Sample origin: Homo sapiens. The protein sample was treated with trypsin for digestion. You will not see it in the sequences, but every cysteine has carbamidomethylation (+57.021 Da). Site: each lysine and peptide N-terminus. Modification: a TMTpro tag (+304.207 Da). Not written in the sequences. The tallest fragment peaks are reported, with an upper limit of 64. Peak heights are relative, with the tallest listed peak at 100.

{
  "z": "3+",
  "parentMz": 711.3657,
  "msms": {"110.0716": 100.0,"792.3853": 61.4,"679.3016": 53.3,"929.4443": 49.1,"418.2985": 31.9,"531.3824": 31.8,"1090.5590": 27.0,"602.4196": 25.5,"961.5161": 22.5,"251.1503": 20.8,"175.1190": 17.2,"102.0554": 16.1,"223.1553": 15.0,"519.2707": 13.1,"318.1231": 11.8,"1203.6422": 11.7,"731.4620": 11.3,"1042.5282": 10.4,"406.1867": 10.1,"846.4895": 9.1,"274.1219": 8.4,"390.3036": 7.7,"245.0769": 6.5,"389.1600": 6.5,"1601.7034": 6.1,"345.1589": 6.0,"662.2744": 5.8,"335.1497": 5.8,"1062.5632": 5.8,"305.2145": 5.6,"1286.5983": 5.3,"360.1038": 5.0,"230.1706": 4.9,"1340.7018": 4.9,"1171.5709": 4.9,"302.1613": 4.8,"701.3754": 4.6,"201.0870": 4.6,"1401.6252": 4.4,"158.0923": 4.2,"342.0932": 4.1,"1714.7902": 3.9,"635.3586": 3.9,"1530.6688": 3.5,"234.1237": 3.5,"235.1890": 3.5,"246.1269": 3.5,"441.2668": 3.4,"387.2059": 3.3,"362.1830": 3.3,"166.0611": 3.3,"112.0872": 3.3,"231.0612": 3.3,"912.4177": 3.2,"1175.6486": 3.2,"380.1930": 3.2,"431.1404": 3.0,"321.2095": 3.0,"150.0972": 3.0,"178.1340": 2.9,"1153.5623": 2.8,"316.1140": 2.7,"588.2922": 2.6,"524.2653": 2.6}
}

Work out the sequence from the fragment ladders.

The precursor m/z of 711.3657 at charge 3+ translates to a neutral mass of 2131.075 Da.

y ladder from the C-terminus, baseline water + proton = 19.018:
y1 175.1190: +156.1012 = R
y2 335.1497: +160.0307 = C(+57.02)
y3 406.1867: +71.0370 = A
y4 519.2707: +113.0840 = L/I
y5 679.3016: +160.0309 = C(+57.02)
y6 792.3853: +113.0837 = L/I
y7 929.4443: +137.0590 = H
y8 1042.5282: +113.0839 = L/I
y9 1171.5709: +129.0427 = E
y10 1286.5983: +115.0274 = D
y11 1401.6252: +115.0269 = D
y12 1530.6688: +129.0436 = E
y13 1601.7034: +71.0346 = A
y14 1714.7902: +113.0868 = L/I
Step from the final y ion to the whole peptide (MH+): 417.29 = L/I with the terminal +304.21

b series, read from the N-terminus, beginning at a proton (1.007):
b1 418.2985: +417.2912 = L/I with the terminal +304.21
b2 531.3824: +113.0839 = L/I
b3 602.4196: +71.0372 = A
b4 731.4620: +129.0424 = E
b5 846.4895: +115.0275 = D
b6 961.5161: +115.0266 = D
b7 1090.5590: +129.0429 = E
b8 1203.6422: +113.0832 = L/I
b9 1340.7018: +137.0596 = H

The assignment is LLAEDDELHLCLACR, and calculation gives its mass as 2131.073 Da. The masses do not tell L from I, so that choice is not read from the ladders.

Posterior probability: 99%
Explained peaks: 175.1190 = y1 +R | 335.1497 = y2 +C | 406.1867 = y3 +A | 519.2707 = y4 +L | 679.3016 = y5 +C | 792.3853 = y6 +L | 929.4443 = y7 +H | 1042.5282 = y8 +L | 1171.5709 = y9 +E | 1286.5983 = y10 +D | 1401.6252 = y11 +D | 1530.6688 = y12 +E | 1601.7034 = y13 +A | 1714.7902 = y14 +L | 418.2985 = b1 +L | 531.3824 = b2 +L | 602.4196 = b3 +A | 731.4620 = b4 +E | 846.4895 = b5 +D | 961.5161 = b6 +D | 1090.5590 = b7 +E | 1203.6422 = b8 +L | 1340.7018 = b9 +H | 158.0923 = y1-NH3 | 318.1231 = y2-NH3 | 389.1600 = y3-NH3 | 662.2744 = y5-NH3 | 912.4177 = y7-NH3 | 1153.5623 = y9-H2O | 390.3036 = a1 | 1062.5632 = a7 | 1175.6486 = a8 | 201.0870 = int AE | 223.1553 = int LH-CO | 231.0612 = int DD | 245.0769 = int ED | 246.1269 = int LC-CO | 251.1503 = int LH | 274.1219 = int LC | 316.1140 = int AED | 342.0932 = int EDD-H2O | 345.1589 = int CLA | 360.1038 = int EDD | 362.1830 = int ELH-H2O | 380.1930 = int ELH | 387.2059 = int LCL | 431.1404 = int AEDD | 524.2653 = int LHLC | 102.0554 = imm E | 110.0716 = imm H | 112.0872 = imm R-NH3 | 305.2145 = tag ion